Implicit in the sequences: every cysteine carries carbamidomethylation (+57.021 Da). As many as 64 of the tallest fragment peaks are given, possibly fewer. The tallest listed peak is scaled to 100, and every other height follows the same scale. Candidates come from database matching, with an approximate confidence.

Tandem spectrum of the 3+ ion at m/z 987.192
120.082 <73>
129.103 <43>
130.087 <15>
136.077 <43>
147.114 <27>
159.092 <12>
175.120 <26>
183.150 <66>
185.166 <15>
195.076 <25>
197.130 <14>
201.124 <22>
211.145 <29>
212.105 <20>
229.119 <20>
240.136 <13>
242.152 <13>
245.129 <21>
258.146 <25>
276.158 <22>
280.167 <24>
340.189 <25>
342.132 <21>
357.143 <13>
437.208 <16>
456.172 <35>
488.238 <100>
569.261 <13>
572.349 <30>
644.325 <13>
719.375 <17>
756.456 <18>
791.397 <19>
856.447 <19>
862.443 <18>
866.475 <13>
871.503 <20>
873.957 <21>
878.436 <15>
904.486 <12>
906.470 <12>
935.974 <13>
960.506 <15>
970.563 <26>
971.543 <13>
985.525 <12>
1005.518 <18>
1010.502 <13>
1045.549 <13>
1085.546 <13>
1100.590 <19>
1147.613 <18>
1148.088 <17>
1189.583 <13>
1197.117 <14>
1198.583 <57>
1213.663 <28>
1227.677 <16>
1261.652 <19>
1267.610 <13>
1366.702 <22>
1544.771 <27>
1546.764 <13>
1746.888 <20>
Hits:
1. YQEKPPLPFIPGSDYSGIVDAIGPAVTK - 90%
Elemental formula: C138H211N31O41
Theoretical neutral mass: 2958.5379 Da
Explained intensity: 36%
Bonds covered: 9 of 27
Precursor neutral mass: 2958.554 Da
Residues whose order the peaks leave open: Y1-L7, P8-F9, P11-Y15, S16-I18, A21-I22, G23-T27
Ion assignments:
120.082 <73> imm F
129.103 <43> y1-H2O
130.087 <15> y1-NH3
136.077 <43> imm Y
147.114 <27> y1
159.092 <12> n/a
175.120 <26> n/a
183.150 <66> n/a
185.166 <15> n/a
195.076 <25> n/a
197.130 <14> n/a
201.124 <22> y4-NH3^2
211.145 <29> n/a
212.105 <20> n/a
229.119 <20> n/a
240.136 <13> int. SGI-H2O
242.152 <13> int. AIG
245.129 <21> n/a
258.146 <25> int. SGI
276.158 <22> n/a
280.167 <24> n/a
340.189 <25> n/a
342.132 <21> n/a
357.143 <13> int. PGSD
437.208 <16> n/a
456.172 <35> n/a
488.238 <100> n/a
569.261 <13> n/a
572.349 <30> y6
644.325 <13> n/a
719.375 <17> b13-NH3^2
756.456 <18> y8
791.397 <19> n/a
856.447 <19> b7
862.443 <18> n/a
866.475 <13> n/a
871.503 <20> y9
873.957 <21> y18^2
878.436 <15> n/a
904.486 <12> n/a
906.470 <12> n/a
935.974 <13> n/a
960.506 <15> n/a
970.563 <26> y10
971.543 <13> n/a
985.525 <12> n/a
1005.518 <18> n/a
1010.502 <13> n/a
1045.549 <13> n/a
1085.546 <13> n/a
1100.590 <19> b9
1147.613 <18> n/a
1148.088 <17> n/a
1189.583 <13> n/a
1197.117 <14> n/a
1198.583 <57> n/a
1213.663 <28> b10
1227.677 <16> y13
1261.652 <19> n/a
1267.610 <13> n/a
1366.702 <22> n/a
1544.771 <27> n/a
1546.764 <13> n/a
1746.888 <20> y18

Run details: Species: Arabidopsis thaliana. Experimental condition: strain: Col-0; genotype: wild type; material: seedlings (cotyledons); treatment: lincomycin; time: 6 days after sowing; extract: soluble protein fraction. Digest: trypsin. Analysis was carried out on Q Exactive.